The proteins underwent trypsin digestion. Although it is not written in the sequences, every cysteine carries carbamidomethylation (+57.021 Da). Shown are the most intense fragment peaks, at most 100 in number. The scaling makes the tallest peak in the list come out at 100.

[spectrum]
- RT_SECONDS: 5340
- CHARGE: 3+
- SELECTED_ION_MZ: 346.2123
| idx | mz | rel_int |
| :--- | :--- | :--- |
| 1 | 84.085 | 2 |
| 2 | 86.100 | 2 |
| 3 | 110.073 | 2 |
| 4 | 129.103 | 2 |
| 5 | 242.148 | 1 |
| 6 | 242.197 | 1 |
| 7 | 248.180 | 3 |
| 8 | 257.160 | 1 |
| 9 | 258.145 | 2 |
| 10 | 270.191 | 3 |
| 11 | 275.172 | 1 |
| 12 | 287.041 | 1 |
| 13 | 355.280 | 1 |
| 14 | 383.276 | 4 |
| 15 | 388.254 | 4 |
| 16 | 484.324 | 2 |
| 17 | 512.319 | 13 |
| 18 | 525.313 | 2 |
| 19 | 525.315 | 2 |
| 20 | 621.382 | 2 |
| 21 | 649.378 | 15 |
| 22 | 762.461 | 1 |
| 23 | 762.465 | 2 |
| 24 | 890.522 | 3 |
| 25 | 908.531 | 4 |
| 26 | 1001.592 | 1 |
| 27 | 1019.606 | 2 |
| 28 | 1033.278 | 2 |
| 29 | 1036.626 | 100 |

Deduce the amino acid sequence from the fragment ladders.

The precursor is at m/z 346.2123, its charge is 3+, and its neutral mass is 1035.615 Da.

y series, C-terminal residue first, counted from water plus a proton (19.018):
y2 275.172: +256.154 = a gap that could be K + Q
y3 388.254: +113.082 = L/I
y4 525.315: +137.061 = H
Step from the final y ion to the whole peptide (MH+): 511.31 = an unread stretch

The b series is read from the N-terminus and starts from a proton (1.007):
b2 270.191: +269.184 = a gap that could be L/I + R
b3 383.276: +113.085 = L/I
b4 512.319: +129.043 = E
b5 649.378: +137.059 = H
b6 762.461: +113.083 = L/I
b7 890.522: +128.061 = Q
Gap from the last b ion to MH+ - H2O: 128.09 = K

Putting the steps together: [269.184]LEHLQK. This is not a full sequence. Each L may be isoleucine.

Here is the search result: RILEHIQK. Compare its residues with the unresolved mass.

Gap 269.184 -> RI (269.185)
Its calculated mass is 1035.619 Da, and the precursor gives 1035.615.

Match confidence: very high
Peak labels:
* 110.073 = immonium H
* 129.103 = y1-H2O
* 242.197 = a2
* 257.160 = y2-H2O
* 258.145 = y2-NH3
* 270.191 = b2
* 275.172 = y2
* 355.280 = a3
* 383.276 = b3
* 388.254 = y3
* 484.324 = a4
* 512.319 = b4
* 525.315 = y4
* 621.382 = a5
* 649.378 = b5
* 762.461 = b6
* 890.522 = b7
* 1036.626 = prec